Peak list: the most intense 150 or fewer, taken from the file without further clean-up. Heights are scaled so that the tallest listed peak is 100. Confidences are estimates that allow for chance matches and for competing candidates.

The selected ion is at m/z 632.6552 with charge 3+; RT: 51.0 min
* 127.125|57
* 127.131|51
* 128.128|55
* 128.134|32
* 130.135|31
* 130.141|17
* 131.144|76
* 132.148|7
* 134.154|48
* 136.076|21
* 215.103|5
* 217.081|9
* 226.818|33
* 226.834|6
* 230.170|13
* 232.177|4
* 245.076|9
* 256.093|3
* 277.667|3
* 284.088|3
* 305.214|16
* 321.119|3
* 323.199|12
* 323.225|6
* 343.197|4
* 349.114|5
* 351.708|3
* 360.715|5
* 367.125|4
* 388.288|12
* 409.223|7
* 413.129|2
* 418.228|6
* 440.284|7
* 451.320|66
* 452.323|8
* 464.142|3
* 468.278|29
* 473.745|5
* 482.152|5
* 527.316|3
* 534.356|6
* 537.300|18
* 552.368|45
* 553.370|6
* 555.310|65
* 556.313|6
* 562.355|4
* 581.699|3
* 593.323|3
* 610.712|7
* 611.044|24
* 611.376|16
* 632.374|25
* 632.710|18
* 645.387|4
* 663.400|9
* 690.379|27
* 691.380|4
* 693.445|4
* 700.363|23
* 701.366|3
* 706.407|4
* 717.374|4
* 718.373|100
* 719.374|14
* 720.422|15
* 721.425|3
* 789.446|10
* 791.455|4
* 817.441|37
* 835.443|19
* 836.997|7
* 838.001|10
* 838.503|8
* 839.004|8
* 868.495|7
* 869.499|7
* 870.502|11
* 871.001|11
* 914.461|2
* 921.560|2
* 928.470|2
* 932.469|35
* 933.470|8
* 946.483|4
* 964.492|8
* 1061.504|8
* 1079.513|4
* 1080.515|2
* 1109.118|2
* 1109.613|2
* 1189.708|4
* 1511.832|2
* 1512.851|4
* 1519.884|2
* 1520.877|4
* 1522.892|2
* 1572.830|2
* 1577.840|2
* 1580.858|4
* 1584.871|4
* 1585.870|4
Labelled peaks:
- 451.320: y1 +K(+304.21)
- 552.368: y2 +T
- 835.443: y5 +N(-17.03)GE
- 418.228: y5²⁺
- 964.492: y6 +E
- 1079.513: y7 +D
- 468.278: b1 +(+304.21)-Y
- 555.310: b2 +S
- 718.373: b3 +Y
- 817.441: b4 +V
- 932.469: b5 +D
- 1061.504: b6 +E
- 534.356: y2-H2O
- 663.400: y3-H2O
- 720.422: y4-H2O
- 360.715: y4-H2O²⁺
- 409.223: y5-H2O²⁺
- 946.483: y6-H2O
- 473.745: y6-H2O²⁺
- 537.300: b2-H2O
- 700.363: b3-H2O
- 914.461: b5-H2O
- 440.284: a1
- 527.316: a2
- 690.379: a3
- 789.446: a4
- 215.103: internal-VD
- 217.081: internal-DE-CO
- 245.076: internal-DE
- 284.088: internal-EN(-17.03)G
- 413.129: internal-EN(-17.03)GE
- 136.076: Imm-Y
- 305.214: intact tag
- 127.125: tag reporter
- 127.131: tag reporter
- 128.128: tag reporter
- 128.134: tag reporter
- 130.135: tag reporter
- 130.141: tag reporter
- 131.144: tag reporter
- 132.148: tag reporter
- 134.154: tag reporter
- 452.323: y1+i
- 553.370: y2+i
- 556.313: b2+i
- 691.380: a3+i
- 701.366: b3-H2O+i
- 719.374: b3+i
- 721.425: y4-H2O+i
- 933.470: b5+i
- 1080.515: y7+i
Candidates:
* (+304.21)-YSYVDEN(-17.03)GETK(+304.21) [likely, 75%]

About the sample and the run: Cleavage enzyme: trypsin. Instrument for these spectra: Orbitrap Fusion Lumos.